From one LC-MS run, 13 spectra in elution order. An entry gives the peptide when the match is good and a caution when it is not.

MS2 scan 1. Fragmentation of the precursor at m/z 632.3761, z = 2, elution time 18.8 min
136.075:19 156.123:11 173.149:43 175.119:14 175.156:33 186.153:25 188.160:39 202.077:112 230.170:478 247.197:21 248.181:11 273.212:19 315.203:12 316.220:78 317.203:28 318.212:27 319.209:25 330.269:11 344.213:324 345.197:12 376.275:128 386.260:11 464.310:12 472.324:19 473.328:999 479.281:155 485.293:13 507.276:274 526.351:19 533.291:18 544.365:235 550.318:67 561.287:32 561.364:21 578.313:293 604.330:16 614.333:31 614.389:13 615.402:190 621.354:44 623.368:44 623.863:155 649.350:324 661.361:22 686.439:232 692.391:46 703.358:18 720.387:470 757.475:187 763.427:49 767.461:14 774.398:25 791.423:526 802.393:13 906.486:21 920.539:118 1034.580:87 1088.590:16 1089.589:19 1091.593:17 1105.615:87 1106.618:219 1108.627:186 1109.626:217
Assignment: (+229.16)-NYAAAAPK(+229.16) (high)
Mods: a TMT 6/10/11-plex tag on the N-terminus and a TMT 6/10/11-plex tag on K8
Mass error: -1.0 ppm
Bonds covered: 7 of 7
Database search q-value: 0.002
Order not shown by the fragments: none
Identified fragments:
136.075 19 imm. Y
156.123 11 none
173.149 43 none
175.119 14 none
175.156 33 none
186.153 25 none
188.160 39 none
202.077 112 none
230.170 478 tag ion
247.197 21 none
248.181 11 none
273.212 19 none
315.203 12 none
316.220 78 a(1)
317.203 28 none
318.212 27 none
319.209 25 none
330.269 11 none
344.213 324 b(1)
345.197 12 none
376.275 128 y(1)
386.260 11 none
464.310 12 none
472.324 19 none
473.328 999 y(2)
479.281 155 a(2)
485.293 13 none
507.276 274 b(2)
526.351 19 y(3)-H2O
533.291 18 none
544.365 235 y(3)
550.318 67 a(3)
561.287 32 b(3)-NH3
561.364 21 none
578.313 293 b(3)
604.330 16 none
614.333 31 none
614.389 13 none
615.402 190 y(4)
621.354 44 a(4)
623.368 44 prec-H2O++
623.863 155 prec-NH3++
649.350 324 b(4)
661.361 22 none
686.439 232 y(5)
692.391 46 a(5)
703.358 18 b(5)-NH3
720.387 470 b(5)
757.475 187 y(6)
763.427 49 a(6)
767.461 14 none
774.398 25 b(6)-NH3
791.423 526 b(6)
802.393 13 none
906.486 21 none
920.539 118 y(7)
1034.580 87 none
1088.590 16 none
1089.589 19 none
1091.593 17 none
1105.615 87 none
1106.618 219 none
1108.627 186 none
1109.626 217 none

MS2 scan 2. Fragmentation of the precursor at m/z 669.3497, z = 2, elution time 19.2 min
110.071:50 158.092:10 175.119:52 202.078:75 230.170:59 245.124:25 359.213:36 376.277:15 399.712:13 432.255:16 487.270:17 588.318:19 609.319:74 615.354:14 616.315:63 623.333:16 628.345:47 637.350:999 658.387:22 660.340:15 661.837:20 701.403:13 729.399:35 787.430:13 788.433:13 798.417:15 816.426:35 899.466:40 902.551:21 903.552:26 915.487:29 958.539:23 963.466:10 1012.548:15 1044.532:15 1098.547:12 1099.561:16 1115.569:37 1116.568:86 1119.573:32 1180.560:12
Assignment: (+229.16)-EQEISM(+15.99)ISR (fairly high)
Mods: a TMT 6/10/11-plex tag on the N-terminus and oxidation on M6
Mass error: -0.8 ppm
Bonds covered: 7 of 8
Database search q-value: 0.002
Order not shown by the fragments: I7-S8
Identified fragments:
110.071 50 none
158.092 10 y(1)-NH3
175.119 52 y(1)
202.078 75 none
230.170 59 tag ion
245.124 25 y(2)-NH3
359.213 36 b(1)
376.277 15 none
399.712 13 none
432.255 16 none
487.270 17 b(2)
588.318 19 a(3)
609.319 74 none
615.354 14 none
616.315 63 b(3)
623.333 16 none
628.345 47 none
637.350 999 prec-CH4SO++
658.387 22 y(6)-CH4SO
660.340 15 prec-H2O++
661.837 20 none
701.403 13 a(4)
729.399 35 b(4)
787.430 13 y(7)-CH4SO
788.433 13 a(5)
798.417 15 b(5)-H2O
816.426 35 b(5)
899.466 40 b(6)-CH4SO
902.551 21 none
903.552 26 none
915.487 29 y(8)-CH4SO
958.539 23 none
963.466 10 b(6)
1012.548 15 b(7)-CH4SO
1044.532 15 none
1098.547 12 none
1099.561 16 none
1115.569 37 none
1116.568 86 none
1119.573 32 none
1180.560 12 none

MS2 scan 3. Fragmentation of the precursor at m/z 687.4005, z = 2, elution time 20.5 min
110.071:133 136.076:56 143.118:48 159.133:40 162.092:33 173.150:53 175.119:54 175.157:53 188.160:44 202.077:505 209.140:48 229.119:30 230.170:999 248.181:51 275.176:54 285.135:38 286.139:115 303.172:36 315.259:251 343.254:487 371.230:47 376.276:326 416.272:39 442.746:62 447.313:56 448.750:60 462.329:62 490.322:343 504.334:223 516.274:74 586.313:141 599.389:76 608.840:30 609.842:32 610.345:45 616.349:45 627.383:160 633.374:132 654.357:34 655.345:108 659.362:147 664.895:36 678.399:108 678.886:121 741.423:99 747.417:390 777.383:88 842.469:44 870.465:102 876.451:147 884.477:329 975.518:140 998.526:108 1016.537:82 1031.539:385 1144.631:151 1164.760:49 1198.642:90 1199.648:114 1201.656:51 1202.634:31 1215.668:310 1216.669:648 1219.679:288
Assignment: (+229.16)-LFHNEQK(+229.16) (fairly high)
Mods: a TMT 6/10/11-plex tag on the N-terminus and a TMT 6/10/11-plex tag on K7
Mass error: -0.3 ppm
Bonds covered: 6 of 6
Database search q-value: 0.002
Order not shown by the fragments: none
Identified fragments:
110.071 133 imm. H
136.076 56 none
143.118 48 none
159.133 40 none
162.092 33 none
173.150 53 none
175.119 54 none
175.157 53 none
188.160 44 none
202.077 505 none
209.140 48 none
229.119 30 none
230.170 999 tag ion
248.181 51 none
275.176 54 none
285.135 38 internal FH
286.139 115 none
303.172 36 none
315.259 251 a(1)
343.254 487 b(1)
371.230 47 none
376.276 326 y(1)
416.272 39 none
442.746 62 y(5)++
447.313 56 none
448.750 60 none
462.329 62 a(2)
490.322 343 b(2)
504.334 223 y(2)
516.274 74 y(6)++
586.313 141 none
599.389 76 a(3)
608.840 30 none
609.842 32 none
610.345 45 none
616.349 45 y(3)-NH3
627.383 160 b(3)
633.374 132 y(3)
654.357 34 none
655.345 108 none
659.362 147 none
664.895 36 none
678.399 108 prec-H2O++
678.886 121 prec-NH3++
741.423 99 b(4)
747.417 390 y(4)
777.383 88 none
842.469 44 a(5)
870.465 102 b(5)
876.451 147 none
884.477 329 y(5)
975.518 140 none
998.526 108 b(6)
1016.537 82 none
1031.539 385 y(6)
1144.631 151 none
1164.760 49 none
1198.642 90 none
1199.648 114 none
1201.656 51 none
1202.634 31 none
1215.668 310 none
1216.669 648 none
1219.679 288 none

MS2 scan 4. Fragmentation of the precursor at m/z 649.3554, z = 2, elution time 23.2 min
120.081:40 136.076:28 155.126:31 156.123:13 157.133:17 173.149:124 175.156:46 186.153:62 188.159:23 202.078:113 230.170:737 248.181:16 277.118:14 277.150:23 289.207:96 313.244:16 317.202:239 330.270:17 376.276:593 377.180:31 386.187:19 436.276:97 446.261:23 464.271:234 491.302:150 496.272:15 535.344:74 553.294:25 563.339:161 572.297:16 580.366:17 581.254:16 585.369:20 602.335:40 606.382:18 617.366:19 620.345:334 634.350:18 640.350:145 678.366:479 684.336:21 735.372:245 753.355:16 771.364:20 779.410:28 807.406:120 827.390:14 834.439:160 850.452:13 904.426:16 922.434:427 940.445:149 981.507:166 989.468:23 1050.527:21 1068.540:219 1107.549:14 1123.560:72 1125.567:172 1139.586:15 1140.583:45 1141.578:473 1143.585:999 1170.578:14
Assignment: (+229.16)-SFVDEDK(+229.16) (low)
Identified fragments:
120.081 40 imm. F
136.076 28 none
155.126 31 none
156.123 13 none
157.133 17 none
173.149 124 none
175.156 46 none
186.153 62 none
188.159 23 none
202.078 113 none
230.170 737 tag ion
248.181 16 none
277.118 14 none
277.150 23 none
289.207 96 a(1)
313.244 16 none
317.202 239 b(1)
330.270 17 none
376.276 593 y(1)
377.180 31 none
386.187 19 none
436.276 97 a(2)
446.261 23 b(2)-H2O
464.271 234 b(2)
491.302 150 y(2)
496.272 15 none
535.344 74 a(3)
553.294 25 none
563.339 161 b(3)
572.297 16 none
580.366 17 none
581.254 16 none
585.369 20 none
602.335 40 y(3)-H2O
606.382 18 none
617.366 19 none
620.345 334 y(3)
634.350 18 none
640.350 145 prec-H2O++
678.366 479 b(4)
684.336 21 none
735.372 245 y(4)
753.355 16 none
771.364 20 none
779.410 28 a(5)
807.406 120 b(5)
827.390 14 none
834.439 160 y(5)
850.452 13 none
904.426 16 b(6)-H2O
922.434 427 b(6)
940.445 149 none
981.507 166 y(6)
989.468 23 none
1050.527 21 none
1068.540 219 none
1107.549 14 none
1123.560 72 none
1125.567 172 none
1139.586 15 none
1140.583 45 none
1141.578 473 none
1143.585 999 none
1170.578 14 none

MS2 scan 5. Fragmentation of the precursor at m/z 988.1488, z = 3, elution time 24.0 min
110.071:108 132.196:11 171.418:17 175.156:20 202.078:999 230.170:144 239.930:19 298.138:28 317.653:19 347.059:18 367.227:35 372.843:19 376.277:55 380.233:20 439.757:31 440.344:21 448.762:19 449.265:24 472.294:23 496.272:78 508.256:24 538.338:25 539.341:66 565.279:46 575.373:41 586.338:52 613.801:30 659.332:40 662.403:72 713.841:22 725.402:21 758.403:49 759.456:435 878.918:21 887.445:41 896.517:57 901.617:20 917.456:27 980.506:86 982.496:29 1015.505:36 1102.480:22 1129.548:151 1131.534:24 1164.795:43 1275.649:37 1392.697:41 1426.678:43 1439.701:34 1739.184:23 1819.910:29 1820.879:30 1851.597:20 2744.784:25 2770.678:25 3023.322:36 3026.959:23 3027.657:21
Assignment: (+229.16)-HEYVEAGNPAENFSYEHPSQAK(+229.16) (high)
Mods: a TMT 6/10/11-plex tag on the N-terminus and a TMT 6/10/11-plex tag on K22
Mass error: -1.8 ppm
Bonds covered: 15 of 21
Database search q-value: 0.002
Order not shown by the fragments: A6-G7, A10-E11, N12-F13, S14-E16, Q20-A21
Identified fragments:
110.071 108 imm. H
132.196 11 none
171.418 17 none
175.156 20 none
202.078 999 none
230.170 144 tag ion
239.930 19 none
298.138 28 internal PAE
317.653 19 none
347.059 18 none
367.227 35 b(1)
372.843 19 none
376.277 55 y(1)
380.233 20 y(5)++
439.757 31 y(6)-H2O++
440.344 21 none
448.762 19 y(6)++
449.265 24 none
472.294 23 none
496.272 78 b(2)
508.256 24 b(7)++
538.338 25 none
539.341 66 none
565.279 46 b(8)++
575.373 41 y(3)
586.338 52 none
613.801 30 b(9)++
659.332 40 b(3)
662.403 72 y(4)
713.841 22 b(11)++
725.402 21 none
758.403 49 b(4)
759.456 435 y(5)
878.918 21 b(14)-H2O++
887.445 41 b(5)
896.517 57 y(6)
901.617 20 none
917.456 27 y(14)++
980.506 86 none
982.496 29 none
1015.505 36 b(7)
1102.480 22 none
1129.548 151 b(8)
1131.534 24 none
1164.795 43 none
1275.649 37 y(9)
1392.697 41 none
1426.678 43 b(11)
1439.701 34 none
1739.184 23 none
1819.910 29 none
1820.879 30 none
1851.597 20 none
2744.784 25 none
2770.678 25 none
3023.322 36 none
3026.959 23 none
3027.657 21 none

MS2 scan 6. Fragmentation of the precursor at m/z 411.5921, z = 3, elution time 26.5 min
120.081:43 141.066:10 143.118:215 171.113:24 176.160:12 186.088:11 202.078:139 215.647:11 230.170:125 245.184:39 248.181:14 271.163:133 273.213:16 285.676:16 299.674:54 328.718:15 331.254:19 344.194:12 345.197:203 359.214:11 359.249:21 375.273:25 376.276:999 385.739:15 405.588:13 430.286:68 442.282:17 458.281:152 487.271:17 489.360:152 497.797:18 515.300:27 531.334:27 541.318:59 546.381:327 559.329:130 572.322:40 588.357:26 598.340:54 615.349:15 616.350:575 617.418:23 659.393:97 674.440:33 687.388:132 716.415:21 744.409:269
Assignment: (+229.16)-DLTGAGLK(+229.16) (high)
Mods: a TMT 6/10/11-plex tag on the N-terminus and a TMT 6/10/11-plex tag on K8
Mass error: +0.2 ppm
Bonds covered: 7 of 7
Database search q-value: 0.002
Order not shown by the fragments: none
Identified fragments:
120.081 43 none
141.066 10 none
143.118 215 internal GL-CO
171.113 24 internal GL
176.160 12 none
186.088 11 internal GAG
202.078 139 none
215.647 11 none
230.170 125 tag ion
245.184 39 y(2)++
248.181 14 none
271.163 133 none
273.213 16 none
285.676 16 none
299.674 54 none
328.718 15 none
331.254 19 none
344.194 12 none
345.197 203 b(1)
359.214 11 none
359.249 21 y(1)-NH3
375.273 25 none
376.276 999 y(1)
385.739 15 none
405.588 13 prec-H2O+++
430.286 68 a(2)
442.282 17 none
458.281 152 b(2)
487.271 17 none
489.360 152 y(2)
497.797 18 none
515.300 27 none
531.334 27 a(3)
541.318 59 b(3)-H2O
546.381 327 y(3)
559.329 130 b(3)
572.322 40 none
588.357 26 a(4)
598.340 54 b(4)-H2O
615.349 15 none
616.350 575 b(4)
617.418 23 y(4)
659.393 97 a(5)
674.440 33 y(5)
687.388 132 b(5)
716.415 21 a(6)
744.409 269 b(6)

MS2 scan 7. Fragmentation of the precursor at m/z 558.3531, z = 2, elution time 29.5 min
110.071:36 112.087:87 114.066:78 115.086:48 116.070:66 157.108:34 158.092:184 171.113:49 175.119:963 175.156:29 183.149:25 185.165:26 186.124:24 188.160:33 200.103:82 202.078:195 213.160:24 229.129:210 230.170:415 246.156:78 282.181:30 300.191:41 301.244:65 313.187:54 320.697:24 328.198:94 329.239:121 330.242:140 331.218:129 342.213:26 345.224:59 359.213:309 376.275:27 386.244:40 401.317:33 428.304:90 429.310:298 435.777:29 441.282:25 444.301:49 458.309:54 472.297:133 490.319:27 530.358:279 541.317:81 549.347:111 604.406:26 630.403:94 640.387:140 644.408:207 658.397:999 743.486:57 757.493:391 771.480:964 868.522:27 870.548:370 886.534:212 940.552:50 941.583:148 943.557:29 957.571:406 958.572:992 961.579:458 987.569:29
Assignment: (+229.16)-ELSVIVAR (fairly high)
Mods: a TMT 6/10/11-plex tag on the N-terminus
Mass error: +0.3 ppm
Bonds covered: 6 of 7
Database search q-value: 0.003
Order not shown by the fragments: S3-V4
Identified fragments:
110.071 36 none
112.087 87 imm. R-NH3
114.066 78 none
115.086 48 none
116.070 66 none
157.108 34 y(1)-H2O
158.092 184 y(1)-NH3
171.113 49 internal VA
175.119 963 y(1)
175.156 29 none
183.149 25 none
185.165 26 internal VI-CO
186.124 24 none
188.160 33 none
200.103 82 none
202.078 195 none
213.160 24 internal VI
229.129 210 y(2)-NH3
230.170 415 tag ion
246.156 78 y(2)
282.181 30 internal LSV-H2O
300.191 41 internal LSV
301.244 65 none
313.187 54 none
320.697 24 none
328.198 94 y(3)-NH3
329.239 121 none
330.242 140 none
331.218 129 a(1)
342.213 26 none
345.224 59 y(3)
359.213 309 b(1)
376.275 27 none
386.244 40 none
401.317 33 none
428.304 90 none
429.310 298 none
435.777 29 none
441.282 25 y(4)-NH3
444.301 49 a(2)
458.309 54 y(4)
472.297 133 b(2)
490.319 27 none
530.358 279 none
541.317 81 b(3)-H2O
549.347 111 prec-H2O++
604.406 26 none
630.403 94 a(4)
640.387 140 b(4)-H2O
644.408 207 y(6)
658.397 999 b(4)
743.486 57 a(5)
757.493 391 y(7)
771.480 964 b(5)
868.522 27 none
870.548 370 b(6)
886.534 212 none
940.552 50 none
941.583 148 b(7)
943.557 29 none
957.571 406 none
958.572 992 none
961.579 458 none
987.569 29 none

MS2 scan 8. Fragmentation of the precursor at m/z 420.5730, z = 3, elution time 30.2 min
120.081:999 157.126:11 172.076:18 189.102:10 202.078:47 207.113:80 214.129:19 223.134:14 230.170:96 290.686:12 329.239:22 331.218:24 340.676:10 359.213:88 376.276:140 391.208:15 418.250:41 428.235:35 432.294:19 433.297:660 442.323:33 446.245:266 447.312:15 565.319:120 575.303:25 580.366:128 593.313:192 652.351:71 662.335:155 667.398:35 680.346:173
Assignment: (+229.16)-ESFSFGK(+229.16) (fairly high)
Mods: a TMT 6/10/11-plex tag on the N-terminus and a TMT 6/10/11-plex tag on K7
Mass error: +0.7 ppm
Bonds covered: 6 of 6
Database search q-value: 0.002
Order not shown by the fragments: none
Identified fragments:
120.081 999 imm. F
157.126 11 none
172.076 18 none
189.102 10 none
202.078 47 none
207.113 80 none
214.129 19 none
223.134 14 none
230.170 96 tag ion
290.686 12 y(3)++
329.239 22 none
331.218 24 a(1)
340.676 10 none
359.213 88 b(1)
376.276 140 y(1)
391.208 15 none
418.250 41 a(2)
428.235 35 b(2)-H2O
432.294 19 none
433.297 660 y(2)
442.323 33 none
446.245 266 b(2)
447.312 15 none
565.319 120 a(3)
575.303 25 b(3)-H2O
580.366 128 y(3)
593.313 192 b(3)
652.351 71 a(4)
662.335 155 b(4)-H2O
667.398 35 y(4)
680.346 173 b(4)

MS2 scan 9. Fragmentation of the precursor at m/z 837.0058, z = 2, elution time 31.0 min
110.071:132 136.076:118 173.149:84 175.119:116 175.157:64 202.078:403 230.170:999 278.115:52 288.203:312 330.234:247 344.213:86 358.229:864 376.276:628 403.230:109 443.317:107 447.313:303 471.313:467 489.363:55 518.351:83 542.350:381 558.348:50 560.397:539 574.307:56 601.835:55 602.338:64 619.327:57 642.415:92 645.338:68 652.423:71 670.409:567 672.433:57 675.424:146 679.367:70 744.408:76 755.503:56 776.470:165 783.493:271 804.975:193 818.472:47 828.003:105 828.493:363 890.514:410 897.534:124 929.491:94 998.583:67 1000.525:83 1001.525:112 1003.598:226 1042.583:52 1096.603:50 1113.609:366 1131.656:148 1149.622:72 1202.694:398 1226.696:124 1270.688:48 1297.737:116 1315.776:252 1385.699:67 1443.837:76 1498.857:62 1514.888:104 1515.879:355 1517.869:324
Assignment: (+229.16)-QIAQINTDLAK(+229.16) (high)
Mods: a TMT 6/10/11-plex tag on the N-terminus and a TMT 6/10/11-plex tag on K11
Mass error: +2.7 ppm
Bonds covered: 10 of 10
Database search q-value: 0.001
Order not shown by the fragments: none
Identified fragments:
110.071 132 none
136.076 118 none
173.149 84 none
175.119 116 none
175.157 64 none
202.078 403 none
230.170 999 tag ion
278.115 52 none
288.203 312 none
330.234 247 a(1)
344.213 86 none
358.229 864 b(1)
376.276 628 y(1)
403.230 109 none
443.317 107 a(2)
447.313 303 y(2)
471.313 467 b(2)
489.363 55 none
518.351 83 none
542.350 381 b(3)
558.348 50 none
560.397 539 y(3)
574.307 56 none
601.835 55 none
602.338 64 none
619.327 57 none
642.415 92 a(4)
645.338 68 none
652.423 71 none
670.409 567 b(4)
672.433 57 none
675.424 146 y(4)
679.367 70 none
744.408 76 none
755.503 56 a(5)
776.470 165 y(5)
783.493 271 b(5)
804.975 193 none
818.472 47 none
828.003 105 prec-H2O++
828.493 363 prec-NH3++
890.514 410 y(6)
897.534 124 b(6)
929.491 94 none
998.583 67 b(7)
1000.525 83 none
1001.525 112 none
1003.598 226 y(7)
1042.583 52 none
1096.603 50 none
1113.609 366 b(8)
1131.656 148 y(8)
1149.622 72 none
1202.694 398 y(9)
1226.696 124 b(9)
1270.688 48 none
1297.737 116 b(10)
1315.776 252 y(10)
1385.699 67 none
1443.837 76 none
1498.857 62 none
1514.888 104 none
1515.879 355 none
1517.869 324 none

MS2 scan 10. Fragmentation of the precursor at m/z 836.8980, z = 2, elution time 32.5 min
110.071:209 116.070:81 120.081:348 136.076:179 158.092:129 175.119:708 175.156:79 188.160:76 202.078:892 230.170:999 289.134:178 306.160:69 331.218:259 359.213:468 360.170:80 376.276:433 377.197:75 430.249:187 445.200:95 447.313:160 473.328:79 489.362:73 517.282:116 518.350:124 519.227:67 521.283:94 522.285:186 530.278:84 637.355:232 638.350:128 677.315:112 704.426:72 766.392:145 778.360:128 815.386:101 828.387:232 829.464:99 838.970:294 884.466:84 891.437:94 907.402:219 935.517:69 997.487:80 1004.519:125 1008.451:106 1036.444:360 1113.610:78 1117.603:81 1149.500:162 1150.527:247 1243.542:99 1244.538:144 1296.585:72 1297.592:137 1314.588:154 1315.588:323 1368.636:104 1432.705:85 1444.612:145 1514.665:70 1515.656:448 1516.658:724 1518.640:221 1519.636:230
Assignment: (+229.16)-EASC(+57.02)TEELFAMR (high)
Mods: a TMT 6/10/11-plex tag on the N-terminus and carbamidomethylation on C4
Mass error: +0.9 ppm
Bonds covered: 10 of 11
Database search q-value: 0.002
Order not shown by the fragments: L8-F9
Identified fragments:
110.071 209 none
116.070 81 none
120.081 348 imm. F
136.076 179 none
158.092 129 y(1)-NH3
175.119 708 y(1)
175.156 79 none
188.160 76 none
202.078 892 none
230.170 999 tag ion
289.134 178 y(2)-NH3
306.160 69 y(2)
331.218 259 a(1)
359.213 468 b(1)
360.170 80 y(3)-NH3
376.276 433 none
377.197 75 y(3)
430.249 187 b(2)
445.200 95 none
447.313 160 none
473.328 79 none
489.362 73 none
517.282 116 b(3)
518.350 124 none
519.227 67 none
521.283 94 none
522.285 186 none
530.278 84 none
637.355 232 y(5)
638.350 128 none
677.315 112 b(4)
704.426 72 none
766.392 145 y(6)
778.360 128 b(5)
815.386 101 none
828.387 232 prec-NH3++
829.464 99 none
838.970 294 none
884.466 84 none
891.437 94 none
907.402 219 b(6)
935.517 69 none
997.487 80 none
1004.519 125 none
1008.451 106 a(7)
1036.444 360 b(7)
1113.610 78 none
1117.603 81 none
1149.500 162 none
1150.527 247 none
1243.542 99 y(10)
1244.538 144 y(10) isotope
1296.585 72 none
1297.592 137 none
1314.588 154 y(11)
1315.588 323 none
1368.636 104 none
1432.705 85 none
1444.612 145 none
1514.665 70 none
1515.656 448 none
1516.658 724 none
1518.640 221 none
1519.636 230 none

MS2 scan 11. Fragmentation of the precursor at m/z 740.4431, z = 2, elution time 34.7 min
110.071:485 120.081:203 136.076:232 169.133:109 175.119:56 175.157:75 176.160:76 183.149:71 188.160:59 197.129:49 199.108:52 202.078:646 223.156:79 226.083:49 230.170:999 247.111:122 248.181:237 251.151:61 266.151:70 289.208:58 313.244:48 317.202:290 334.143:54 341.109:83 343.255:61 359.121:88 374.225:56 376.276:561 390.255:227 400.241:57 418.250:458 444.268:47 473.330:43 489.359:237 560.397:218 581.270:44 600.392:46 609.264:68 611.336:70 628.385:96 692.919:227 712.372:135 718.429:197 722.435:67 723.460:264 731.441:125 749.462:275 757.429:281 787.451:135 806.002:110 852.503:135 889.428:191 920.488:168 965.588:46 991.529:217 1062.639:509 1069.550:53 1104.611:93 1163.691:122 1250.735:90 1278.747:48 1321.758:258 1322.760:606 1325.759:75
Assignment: (+229.16)-STPLEYALK(+229.16) (high)
Mods: a TMT 6/10/11-plex tag on the N-terminus and a TMT 6/10/11-plex tag on K9
Mass error: -2.3 ppm
Bonds covered: 8 of 8
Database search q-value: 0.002
Order not shown by the fragments: none
Identified fragments:
110.071 485 none
120.081 203 none
136.076 232 imm. Y
169.133 109 none
175.119 56 none
175.157 75 none
176.160 76 none
183.149 71 none
188.160 59 none
197.129 49 none
199.108 52 none
202.078 646 none
223.156 79 none
226.083 49 none
230.170 999 tag ion
247.111 122 none
248.181 237 none
251.151 61 none
266.151 70 none
289.208 58 a(1)
313.244 48 none
317.202 290 b(1)
334.143 54 none
341.109 83 none
343.255 61 none
359.121 88 none
374.225 56 none
376.276 561 y(1)
390.255 227 a(2)
400.241 57 b(2)-H2O
418.250 458 b(2)
444.268 47 none
473.330 43 none
489.359 237 y(2)
560.397 218 y(3)
581.270 44 none
600.392 46 a(4)
609.264 68 none
611.336 70 none
628.385 96 b(4)
692.919 227 none
712.372 135 none
718.429 197 none
722.435 67 none
723.460 264 y(4)
731.441 125 prec-H2O++
749.462 275 none
757.429 281 b(5)
787.451 135 none
806.002 110 none
852.503 135 y(5)
889.428 191 none
920.488 168 b(6)
965.588 46 y(6)
991.529 217 b(7)
1062.639 509 y(7)
1069.550 53 none
1104.611 93 b(8)
1163.691 122 y(8)
1250.735 90 none
1278.747 48 none
1321.758 258 none
1322.760 606 none
1325.759 75 none

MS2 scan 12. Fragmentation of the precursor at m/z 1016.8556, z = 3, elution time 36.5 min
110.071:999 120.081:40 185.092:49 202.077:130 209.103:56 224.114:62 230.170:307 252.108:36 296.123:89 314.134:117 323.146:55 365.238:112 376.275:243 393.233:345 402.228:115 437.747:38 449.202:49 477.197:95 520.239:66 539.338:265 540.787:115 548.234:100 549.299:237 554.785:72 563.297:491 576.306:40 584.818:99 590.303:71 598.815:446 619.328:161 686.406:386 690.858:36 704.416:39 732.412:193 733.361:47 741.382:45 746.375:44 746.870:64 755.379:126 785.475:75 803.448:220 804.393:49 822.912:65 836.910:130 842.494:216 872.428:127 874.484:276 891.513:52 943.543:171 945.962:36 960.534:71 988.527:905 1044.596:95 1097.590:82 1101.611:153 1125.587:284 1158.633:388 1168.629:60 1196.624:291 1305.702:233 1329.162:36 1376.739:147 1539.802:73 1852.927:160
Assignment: (+229.16)-YPEIAANHAPSEYAFGGTTGVFYK(+229.16) (high)
Mods: a TMT 6/10/11-plex tag on the N-terminus and a TMT 6/10/11-plex tag on K24
Mass error: +0.5 ppm
Bonds covered: 21 of 23
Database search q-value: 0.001
Order not shown by the fragments: P2-E3, P10-S11
Identified fragments:
110.071 999 imm. H
120.081 40 imm. F
185.092 49 internal PS
202.077 130 none
209.103 56 internal HA
224.114 62 internal NH-CO
230.170 307 tag ion
252.108 36 internal NH
296.123 89 internal PSE-H2O
314.134 117 internal PSE
323.146 55 internal ANH
365.238 112 a(1)
376.275 243 y(1)
393.233 345 b(1)
402.228 115 none
437.747 38 none
449.202 49 none
477.197 95 internal PSEY
520.239 66 none
539.338 265 y(2)
540.787 115 none
548.234 100 internal PSEYA
549.299 237 none
554.785 72 b(8)-NH3++
563.297 491 b(8)++
576.306 40 none
584.818 99 none
590.303 71 b(9)-NH3++
598.815 446 b(9)++
619.328 161 b(3)
686.406 386 y(3)
690.858 36 b(11)++
704.416 39 a(4)
732.412 193 b(4)
733.361 47 none
741.382 45 none
746.375 44 b(12)-H2O++
746.870 64 b(12)-NH3++
755.379 126 b(12)++
785.475 75 y(4)
803.448 220 b(5)
804.393 49 none
822.912 65 none
836.910 130 b(13)++
842.494 216 y(5)
872.428 127 b(14)++
874.484 276 b(6)
891.513 52 none
943.543 171 y(6)
945.962 36 b(15)++
960.534 71 a(7)
988.527 905 b(7)
1044.596 95 y(7)
1097.590 82 a(8)
1101.611 153 y(8)
1125.587 284 b(8)
1158.633 388 y(9)
1168.629 60 a(9)
1196.624 291 b(9)
1305.702 233 y(10)
1329.162 36 none
1376.739 147 y(11)
1539.802 73 y(12)
1852.927 160 y(15)

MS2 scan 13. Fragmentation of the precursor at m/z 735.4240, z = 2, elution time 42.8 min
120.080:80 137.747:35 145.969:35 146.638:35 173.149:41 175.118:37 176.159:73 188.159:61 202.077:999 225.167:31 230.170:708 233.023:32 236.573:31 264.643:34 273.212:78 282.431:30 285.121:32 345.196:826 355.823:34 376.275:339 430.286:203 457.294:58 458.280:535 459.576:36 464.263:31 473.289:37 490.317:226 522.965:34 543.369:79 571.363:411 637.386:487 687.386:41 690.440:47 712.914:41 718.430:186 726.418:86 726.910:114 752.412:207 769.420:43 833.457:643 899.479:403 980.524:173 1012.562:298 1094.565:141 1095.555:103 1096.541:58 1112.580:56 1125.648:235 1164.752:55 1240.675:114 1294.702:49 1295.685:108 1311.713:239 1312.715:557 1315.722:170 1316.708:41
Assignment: (+229.16)-DILFDFNK(+229.16) (high)
Mods: a TMT 6/10/11-plex tag on the N-terminus and a TMT 6/10/11-plex tag on K8
Mass error: +0.2 ppm
Bonds covered: 7 of 7
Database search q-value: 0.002
Order not shown by the fragments: none
Identified fragments:
120.080 80 imm. F
137.747 35 none
145.969 35 none
146.638 35 none
173.149 41 none
175.118 37 none
176.159 73 none
188.159 61 none
202.077 999 none
225.167 31 none
230.170 708 tag ion
233.023 32 none
236.573 31 none
264.643 34 none
273.212 78 none
282.431 30 none
285.121 32 none
345.196 826 b(1)
355.823 34 none
376.275 339 y(1)
430.286 203 a(2)
457.294 58 none
458.280 535 b(2)
459.576 36 none
464.263 31 none
473.289 37 y(2)-NH3
490.317 226 y(2)
522.965 34 none
543.369 79 a(3)
571.363 411 b(3)
637.386 487 y(3)
687.386 41 none
690.440 47 a(4)
712.914 41 none
718.430 186 b(4)
726.418 86 prec-H2O++
726.910 114 prec-NH3++
752.412 207 y(4)
769.420 43 none
833.457 643 b(5)
899.479 403 y(5)
980.524 173 b(6)
1012.562 298 y(6)
1094.565 141 b(7)
1095.555 103 none
1096.541 58 none
1112.580 56 none
1125.648 235 y(7)
1164.752 55 none
1240.675 114 none
1294.702 49 none
1295.685 108 none
1311.713 239 none
1312.715 557 none
1315.722 170 none
1316.708 41 none

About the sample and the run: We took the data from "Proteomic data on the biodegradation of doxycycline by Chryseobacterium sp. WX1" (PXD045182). Organism of origin: Chryseobacterium sp. P567. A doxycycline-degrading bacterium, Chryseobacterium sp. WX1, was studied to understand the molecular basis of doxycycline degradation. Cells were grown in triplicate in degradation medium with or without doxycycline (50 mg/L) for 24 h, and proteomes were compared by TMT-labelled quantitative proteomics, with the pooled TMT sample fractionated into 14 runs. The sample: strain: WX1; material: cells; time: 24 h; medium: doxycycline degradation medium. The protein sample was treated with trypsin for digestion. The measurements used Orbitrap Exploris 480 as the mass spectrometer and HCD for fragmentation.